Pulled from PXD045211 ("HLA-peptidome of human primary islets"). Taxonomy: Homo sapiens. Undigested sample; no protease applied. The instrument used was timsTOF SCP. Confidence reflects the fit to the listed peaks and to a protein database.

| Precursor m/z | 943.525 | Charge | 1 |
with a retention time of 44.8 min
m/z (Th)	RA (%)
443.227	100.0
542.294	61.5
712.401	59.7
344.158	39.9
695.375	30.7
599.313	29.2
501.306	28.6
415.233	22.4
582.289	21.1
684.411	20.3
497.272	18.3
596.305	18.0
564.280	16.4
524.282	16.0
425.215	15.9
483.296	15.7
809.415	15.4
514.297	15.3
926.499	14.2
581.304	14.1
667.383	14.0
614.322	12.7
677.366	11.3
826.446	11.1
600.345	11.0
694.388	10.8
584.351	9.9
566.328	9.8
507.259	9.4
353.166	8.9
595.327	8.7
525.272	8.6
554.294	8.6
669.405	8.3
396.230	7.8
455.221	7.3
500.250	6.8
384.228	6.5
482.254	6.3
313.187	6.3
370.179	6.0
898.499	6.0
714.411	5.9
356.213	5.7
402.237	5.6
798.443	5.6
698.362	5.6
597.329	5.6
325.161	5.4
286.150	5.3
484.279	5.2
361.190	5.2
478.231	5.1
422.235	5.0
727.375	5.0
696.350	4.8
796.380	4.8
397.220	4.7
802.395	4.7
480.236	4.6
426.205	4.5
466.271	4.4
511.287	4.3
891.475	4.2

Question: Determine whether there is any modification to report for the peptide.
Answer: No modification to report.

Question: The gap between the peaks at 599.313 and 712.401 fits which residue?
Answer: With a residue mass of 113.084, leucine or isoleucine (L/I) matches the gap of 113.088.

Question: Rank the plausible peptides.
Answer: TQNVVGLNV
Match probability: 0.95

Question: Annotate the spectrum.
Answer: y4 = 402.237, y5 = 501.306, y7 = 714.411, b3 = 344.158, b4 = 443.227, b5 = 542.294, b6 = 599.313, b7 = 712.401, b8 = 826.446, y4-H2O = 384.228, y5-NH3 = 484.279, b4-H2O = 425.215, b4-NH3 = 426.205, b5-H2O = 524.282, b5-NH3 = 525.272, b6-H2O = 581.304, b6-NH3 = 582.289, b7-H2O = 694.388, b7-NH3 = 695.375, b8-NH3 = 809.415, a4 = 415.233, a5 = 514.297, a7 = 684.411, a8 = 798.443, p-NH3 = 926.499, int. NVV = 313.187

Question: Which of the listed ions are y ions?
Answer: y4, y5 and y7.